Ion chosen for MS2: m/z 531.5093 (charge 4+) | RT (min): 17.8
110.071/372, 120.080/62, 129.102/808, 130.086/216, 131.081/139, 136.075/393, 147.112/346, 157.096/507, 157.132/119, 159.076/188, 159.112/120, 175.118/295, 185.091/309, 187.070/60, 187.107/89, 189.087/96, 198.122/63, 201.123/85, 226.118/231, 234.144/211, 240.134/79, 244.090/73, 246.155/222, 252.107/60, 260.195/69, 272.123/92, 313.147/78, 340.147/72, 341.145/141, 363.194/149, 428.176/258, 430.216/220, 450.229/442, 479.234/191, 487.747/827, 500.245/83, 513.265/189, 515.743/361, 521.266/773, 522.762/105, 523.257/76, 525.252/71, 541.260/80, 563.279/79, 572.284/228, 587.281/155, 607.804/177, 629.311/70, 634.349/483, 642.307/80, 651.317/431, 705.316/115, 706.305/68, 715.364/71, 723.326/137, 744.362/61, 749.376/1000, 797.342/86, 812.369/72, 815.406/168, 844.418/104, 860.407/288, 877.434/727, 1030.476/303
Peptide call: YKDTQSVSAIGEEKSHESK (confidence 99%)
PTMs: none
Molecular formula: C89H143N25O35
Error: -4.6 ppm
Backbone bonds with an ion: 12 of 18
Taxon: Homo sapiens
Neutral mass: 2122.008 Da
Residues the ladder does not order: Y1-Q5, G11-E12, H16-E17
Annotation: 147.112 = y1; 234.144 = y2; 500.245 = y4; 587.281 = y5; 715.364 = y6; 844.418 = y7; 1030.476 = y9; 515.743 = y9²⁺; 572.284 = y10²⁺; 607.804 = y11²⁺; 651.317 = y12²⁺; 744.362 = y14²⁺; 723.326 = b6; 129.102 = y1-H2O; 130.086 = y1-NH3; 563.279 = y10-H2O²⁺; 642.307 = y12-H2O²⁺; 705.316 = b6-H2O; 706.305 = b6-NH3; 110.071 = immonium H; 136.075 = immonium Y
Further peaks fit a co-eluting peptide: SPQDLASTSR/2 at m/z 531.26, with 175.118 = y1; 185.091 = b2; 428.176 = b4; 450.229 = y4; 521.266 = y5; 541.260 = b5; 634.349 = y6; 749.376 = y7; 877.434 = y8

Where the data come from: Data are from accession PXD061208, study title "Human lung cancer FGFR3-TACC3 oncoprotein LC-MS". Sample origin: Homo sapiens. Recorded for this sample: strain: A549; material: cell lysate immunoprecipitate; genotype: FGFR3 overexpression; extract: anti-FLAG immunoprecipitation. Peptides were produced with trypsin as the protease. The peptide ions were fragmented by HCD; the mass spectrometer was Orbitrap Exploris 480.